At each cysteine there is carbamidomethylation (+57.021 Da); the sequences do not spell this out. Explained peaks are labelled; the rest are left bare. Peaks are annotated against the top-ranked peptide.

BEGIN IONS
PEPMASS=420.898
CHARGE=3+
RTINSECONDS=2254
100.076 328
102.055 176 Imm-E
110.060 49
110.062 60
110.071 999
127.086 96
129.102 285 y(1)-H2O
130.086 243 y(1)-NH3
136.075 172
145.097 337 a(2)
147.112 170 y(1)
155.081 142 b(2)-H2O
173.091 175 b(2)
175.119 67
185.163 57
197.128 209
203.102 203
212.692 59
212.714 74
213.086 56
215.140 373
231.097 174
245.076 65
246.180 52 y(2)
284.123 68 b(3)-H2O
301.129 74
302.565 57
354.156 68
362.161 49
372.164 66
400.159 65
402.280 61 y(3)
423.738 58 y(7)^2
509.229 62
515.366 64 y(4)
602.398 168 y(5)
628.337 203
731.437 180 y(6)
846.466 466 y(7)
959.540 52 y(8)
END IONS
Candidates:
* ATEIDESIRVK - secure, 99%
PTMs: none | Intensity explained: 42% | Cleavages seen: 9 of 10 | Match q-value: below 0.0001 | Protein match: 30S ribosomal protein S13 (rpsM, A0ACD4B4K8) | Order not fixed by the main ion series: A1-T2

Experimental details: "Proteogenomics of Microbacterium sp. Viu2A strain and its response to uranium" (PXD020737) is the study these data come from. Sample origin: Microbacterium sp. Shotgun proteomics of the bacterium Microbacterium sp. Viu2A exposed to 10 µM uranyl nitrate versus an unexposed control. Cells were sampled 30 min, 4 h and 24 h after exposure, and proteins were identified against a database derived from the strain's complete genome. The sample: strain: Viu2A. Proteolytic enzyme: trypsin. Recorded on Q Exactive HF.